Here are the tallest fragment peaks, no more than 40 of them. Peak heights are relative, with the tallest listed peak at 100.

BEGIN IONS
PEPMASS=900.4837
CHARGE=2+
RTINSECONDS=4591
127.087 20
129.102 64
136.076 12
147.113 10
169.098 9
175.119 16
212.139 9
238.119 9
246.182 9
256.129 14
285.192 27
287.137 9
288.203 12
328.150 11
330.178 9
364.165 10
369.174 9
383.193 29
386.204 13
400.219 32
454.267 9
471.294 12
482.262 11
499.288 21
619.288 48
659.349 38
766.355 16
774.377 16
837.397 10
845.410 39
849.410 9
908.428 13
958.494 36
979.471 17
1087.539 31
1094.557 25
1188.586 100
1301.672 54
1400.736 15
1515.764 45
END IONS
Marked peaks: 175.119 = y1; 288.203 = y2; 659.349 = y5; 774.377 = y6; 845.410 = y7; 958.494 = y8; 1087.539 = y9; 1188.586 = y10; 1301.672 = y11; 1400.736 = y12; 1515.764 = y13; 285.192 = b2; 400.219 = b3; 499.288 = b4; 383.193 = b3-NH3; 482.262 = b4-NH3; 471.294 = a4; 287.137 = K[+43.0058]D internal; 386.204 = K[+43.0058]DV internal
Candidate: IK[+43.0058]DVITEIADNQEIR [good, 85%] / [+43.0058]-IKDVITEIADNQEIR [speculative, 5%]
Same sequence; the site is what is uncertain.
Theoretical neutral mass: 1798.9425 Da
Explained intensity: 62%
Bonds covered: 11 of 14

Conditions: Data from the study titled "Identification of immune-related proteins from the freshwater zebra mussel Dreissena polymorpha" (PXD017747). The analysed material came from Dreissena polymorpha. Protein cleavage by trypsin. Instrument of acquisition: Q Exactive HF.